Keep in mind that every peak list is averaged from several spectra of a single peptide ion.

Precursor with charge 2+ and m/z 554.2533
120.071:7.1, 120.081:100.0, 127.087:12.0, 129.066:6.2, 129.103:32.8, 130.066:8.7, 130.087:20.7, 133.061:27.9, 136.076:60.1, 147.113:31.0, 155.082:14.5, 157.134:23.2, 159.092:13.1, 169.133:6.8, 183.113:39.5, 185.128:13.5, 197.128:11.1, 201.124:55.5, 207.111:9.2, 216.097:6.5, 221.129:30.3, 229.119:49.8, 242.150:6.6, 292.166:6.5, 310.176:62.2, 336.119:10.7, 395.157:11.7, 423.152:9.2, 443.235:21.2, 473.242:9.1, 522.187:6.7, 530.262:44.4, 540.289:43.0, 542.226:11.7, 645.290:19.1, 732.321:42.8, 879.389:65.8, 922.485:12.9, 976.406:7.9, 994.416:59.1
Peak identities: 147.113 [y1 +K]; 310.176 [y2 +Y]; 473.242 [y3 +Y]; 530.262 [y4 +G]; 645.290 [y5 +D]; 732.321 [y6 +S]; 879.389 [y7 +F]; 994.416 [y8 +D]; 229.119 [b2 +ID]; 129.103 [y1-H2O]; 130.087 [y1-NH3]; 292.166 [y2-H2O]; 976.406 [y8-H2O]; 201.124 [a2]; 336.119 [internal-DGY]; 423.152 [internal-SDGY]; 120.081 [immonium F]; 136.076 [immonium Y]
Plausible peptides: {"IDFSDGYYK": 0.99}
Calculated mass: 1106.4920 Da; Matched intensity: 67%; Protein match: Glutamine-binding periplasmic protein (glnH, P0AEQ3); Residues the ladder does not order: none

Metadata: The sample was prepared from Escherichia coli. These are HCD spectra.